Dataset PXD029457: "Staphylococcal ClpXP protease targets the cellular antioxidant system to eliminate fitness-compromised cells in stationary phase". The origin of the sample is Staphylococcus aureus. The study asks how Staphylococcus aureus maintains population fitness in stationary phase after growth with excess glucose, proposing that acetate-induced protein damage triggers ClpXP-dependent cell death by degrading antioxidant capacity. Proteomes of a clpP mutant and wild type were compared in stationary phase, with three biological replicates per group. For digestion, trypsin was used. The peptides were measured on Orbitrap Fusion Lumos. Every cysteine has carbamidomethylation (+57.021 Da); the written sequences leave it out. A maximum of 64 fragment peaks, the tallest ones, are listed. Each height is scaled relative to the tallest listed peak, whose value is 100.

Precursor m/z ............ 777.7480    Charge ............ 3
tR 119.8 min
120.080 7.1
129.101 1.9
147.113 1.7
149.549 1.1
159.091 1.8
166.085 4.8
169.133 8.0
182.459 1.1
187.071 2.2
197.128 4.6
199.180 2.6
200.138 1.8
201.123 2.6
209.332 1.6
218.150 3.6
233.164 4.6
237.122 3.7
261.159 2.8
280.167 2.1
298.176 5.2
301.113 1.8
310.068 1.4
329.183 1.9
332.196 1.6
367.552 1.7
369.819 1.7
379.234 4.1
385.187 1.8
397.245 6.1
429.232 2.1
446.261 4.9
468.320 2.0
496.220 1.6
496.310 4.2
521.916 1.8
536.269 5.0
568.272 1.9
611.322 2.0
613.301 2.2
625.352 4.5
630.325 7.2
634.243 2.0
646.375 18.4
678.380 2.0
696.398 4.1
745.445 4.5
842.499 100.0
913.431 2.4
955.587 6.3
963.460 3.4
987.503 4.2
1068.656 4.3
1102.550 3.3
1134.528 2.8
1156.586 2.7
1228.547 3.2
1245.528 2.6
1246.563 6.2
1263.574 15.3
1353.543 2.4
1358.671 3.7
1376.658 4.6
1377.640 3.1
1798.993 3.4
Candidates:
1. IGMTQVFGENGELIPVTVVEAK (secure, 99%)
Modifications: none | Elemental formula: C104H171N25O33S | Explained intensity: 72% | Bond coverage: 11 of 21 | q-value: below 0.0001 | Protein match: Large ribosomal subunit protein uL3 (rplC, P60448) | Position in protein: 10-31 | Taxon: Staphylococcus aureus | Precursor neutral mass: 2330.222 Da
Fragment assignments: 842.499 is y8, 646.375 is y6, 1263.574 is b12, 169.133 is PV-CO internal, 630.325 is b6, 120.080 is F immonium, 955.587 is y9, 397.245 is PVTV internal, 298.176 is PVT internal, 446.261 is y4, 197.128 is PV internal, 1376.658 is b13, 625.352 is PVTVVE internal, 745.445 is y7, 1068.656 is y10, 496.310 is PVTVV internal, 218.150 is y2, 963.460 is b9, 1134.528 is b11, 201.123 is y2-NH3, 613.301 is b6-NH3, 187.071 is GE internal, 280.167 is PVT-H2O internal, 429.232 is y4-NH3, 129.101 is y1-H2O, 329.183 is y3-H2O, 301.113 is GEN internal, 200.138 is y2-H2O, 385.187 is b4-H2O, 147.113 is y1